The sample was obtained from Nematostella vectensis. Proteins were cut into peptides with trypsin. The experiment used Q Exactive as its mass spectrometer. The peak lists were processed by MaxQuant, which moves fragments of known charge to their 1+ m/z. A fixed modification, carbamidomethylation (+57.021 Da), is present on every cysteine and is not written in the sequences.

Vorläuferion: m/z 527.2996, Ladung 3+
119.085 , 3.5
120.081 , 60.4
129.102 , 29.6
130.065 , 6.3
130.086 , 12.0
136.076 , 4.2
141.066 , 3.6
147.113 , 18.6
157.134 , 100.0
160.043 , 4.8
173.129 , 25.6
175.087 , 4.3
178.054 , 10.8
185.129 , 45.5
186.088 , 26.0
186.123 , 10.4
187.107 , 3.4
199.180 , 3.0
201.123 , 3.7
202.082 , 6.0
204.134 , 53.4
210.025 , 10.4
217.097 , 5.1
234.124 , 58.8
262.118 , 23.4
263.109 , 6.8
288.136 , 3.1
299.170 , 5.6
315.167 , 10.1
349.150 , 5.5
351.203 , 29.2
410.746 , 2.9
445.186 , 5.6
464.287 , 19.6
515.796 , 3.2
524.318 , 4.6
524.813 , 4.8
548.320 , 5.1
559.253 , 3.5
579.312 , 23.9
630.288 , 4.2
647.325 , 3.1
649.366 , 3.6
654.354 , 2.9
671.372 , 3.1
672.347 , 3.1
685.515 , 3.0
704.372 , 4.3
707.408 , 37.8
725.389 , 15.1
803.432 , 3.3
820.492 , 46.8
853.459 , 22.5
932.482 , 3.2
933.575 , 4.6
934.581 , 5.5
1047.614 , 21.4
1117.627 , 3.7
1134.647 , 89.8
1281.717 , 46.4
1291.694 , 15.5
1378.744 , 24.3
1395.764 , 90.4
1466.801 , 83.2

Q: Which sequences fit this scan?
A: LANFSNLLKDIFGK [0.99]

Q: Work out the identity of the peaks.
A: 157.134 -> a2, 1395.764 -> y12, 1134.647 -> y10, 1466.801 -> y13, 120.081 -> imm. F, 234.124 -> int(NF-CO), 204.134 -> y2, 820.492 -> y7, 1281.717 -> y11, 185.129 -> b2, 707.408 -> y6, 129.102 -> y1-H2O, 351.203 -> y3, 186.088 -> int(AN), 1378.744 -> y12-NH3, 579.312 -> y5, 262.118 -> int(NF), 1047.614 -> y9, 464.287 -> y4, 147.113 -> y1, 725.389 -> y13-NH3^2+, 130.086 -> y1-NH3, 186.123 -> y2-H2O, 315.167 -> int(SNL), 202.082 -> int(SN), 299.170 -> b3, 349.150 -> int(NFS), 933.575 -> y8, 524.318 -> y9^2+, 630.288 -> b6-NH3, 1117.627 -> y10-NH3, 187.107 -> y2-NH3, 515.796 -> y9-NH3^2+, 410.746 -> y7^2+